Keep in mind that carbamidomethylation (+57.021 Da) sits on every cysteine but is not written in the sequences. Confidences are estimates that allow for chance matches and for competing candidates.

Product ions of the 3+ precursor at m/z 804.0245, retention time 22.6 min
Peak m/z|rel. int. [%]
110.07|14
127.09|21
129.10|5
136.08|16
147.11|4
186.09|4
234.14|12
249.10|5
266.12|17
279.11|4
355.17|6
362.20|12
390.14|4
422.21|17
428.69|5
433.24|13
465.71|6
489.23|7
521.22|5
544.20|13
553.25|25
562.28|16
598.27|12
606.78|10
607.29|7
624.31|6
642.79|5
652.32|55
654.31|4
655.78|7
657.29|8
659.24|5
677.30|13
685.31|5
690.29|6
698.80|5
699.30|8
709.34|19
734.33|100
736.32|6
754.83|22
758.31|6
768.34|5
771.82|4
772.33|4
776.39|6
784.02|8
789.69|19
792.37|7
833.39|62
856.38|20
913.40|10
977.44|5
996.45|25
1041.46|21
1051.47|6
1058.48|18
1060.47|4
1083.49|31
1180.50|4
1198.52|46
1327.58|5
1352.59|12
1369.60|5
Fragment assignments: 147.11 = y1 +K, 234.14 = y2 +S, 362.20 = y3 +Q, 433.24 = y4 +A, 562.28 = y5 +E, 677.30 = y6 +D, 734.33 = y7 +G, 833.39 = y8 +V, 996.45 = y9 +Y, 1083.49 = y10 +S, 1198.52 = y11 +D, 1369.60 = y12 +K[+43.0058], 685.31 = y12²⁺, 266.12 = b2 +HQ, 422.21 = b4 +GV, 553.25 = b5 +M, 652.32 = b6 +V, 709.34 = b7 +G, 355.17 = b7²⁺, 856.38 = b8 +M[+15.9949], 428.69 = b8²⁺, 913.40 = b9 +G, 1041.46 = b10 +Q, 606.78 = b11²⁺ +K[+43.0058], 1327.58 = b12 +D, 129.10 = y1-H2O, 1180.50 = y11-H2O, 1352.59 = y12-NH3, 249.10 = b2-NH3, 598.27 = b11-NH3²⁺, 655.78 = b12-NH3²⁺, 698.80 = b13-H2O²⁺, 699.30 = b13-NH3²⁺, 186.09 = QG internal, 390.14 = GM[+15.9949]GQ internal, 110.07 = imm. H, 136.08 = imm. Y
Peptide matches:
1) HQGVMVGM[+15.9949]GQK[+43.0058]DSYVGDEAQSK: 90%
Molecular formula: C98H156N30O37S2
Theoretical neutral mass: 2409.0689 Da
Precursor mass error: -7.1 ppm
Matched intensity: 75%
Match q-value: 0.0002
Neutral mass: 2409.052 Da
Residues whose order the peaks leave open: H1-Q2, G3-V4

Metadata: The sample was taken from Homo sapiens. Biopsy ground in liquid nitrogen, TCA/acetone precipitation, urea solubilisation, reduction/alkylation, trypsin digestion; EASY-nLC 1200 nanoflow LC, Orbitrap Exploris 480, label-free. Sample details: material: colon biopsy tissue; clinical group: severe ulcerative colitis; treatment: none (no infliximab history). Proteolysis was carried out with trypsin. These are HCD spectra acquired on Orbitrap Exploris 480.